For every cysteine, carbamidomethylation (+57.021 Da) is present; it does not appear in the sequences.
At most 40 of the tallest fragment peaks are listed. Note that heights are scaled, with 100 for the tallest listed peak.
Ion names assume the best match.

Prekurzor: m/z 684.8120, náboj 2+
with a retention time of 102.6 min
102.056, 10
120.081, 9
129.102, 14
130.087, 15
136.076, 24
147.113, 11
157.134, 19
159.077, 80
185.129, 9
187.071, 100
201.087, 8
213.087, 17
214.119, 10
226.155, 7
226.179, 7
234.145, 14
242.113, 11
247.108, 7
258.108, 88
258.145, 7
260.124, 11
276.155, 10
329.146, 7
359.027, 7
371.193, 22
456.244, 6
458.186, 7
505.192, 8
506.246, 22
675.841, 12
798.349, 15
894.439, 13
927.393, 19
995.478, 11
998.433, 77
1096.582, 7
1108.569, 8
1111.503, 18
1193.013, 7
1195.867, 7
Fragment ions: 187.071 is b2 | 258.108 is b3 | 159.077 is a2 | 998.433 is y8 | 136.076 is Imm-Y | 371.193 is b4 | 506.246 is y4 | 927.393 is y7 | 157.134 is int AI-CO | 798.349 is y6 | 130.087 is y1-NH3 | 129.102 is y1-H2O | 147.113 is y1 | 276.155 is y2 | 102.056 is Imm-E | 185.129 is int AI | 201.087 is int AE | 258.145 is y2-H2O
Possible peptides:
1) DAAIAEYETEEK | 99%
Elemental formula: C58H89N13O25; Mass error: +0.1 ppm; Cleavages seen: 8 of 11; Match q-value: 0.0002; Stretches of unproven order: D1-A2, Y7-E8, T9-E10

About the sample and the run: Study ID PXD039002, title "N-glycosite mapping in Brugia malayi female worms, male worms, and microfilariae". The sample derives from Brugia malayi. The sample was digested using trypsin. Instrument for these spectra: Q Exactive.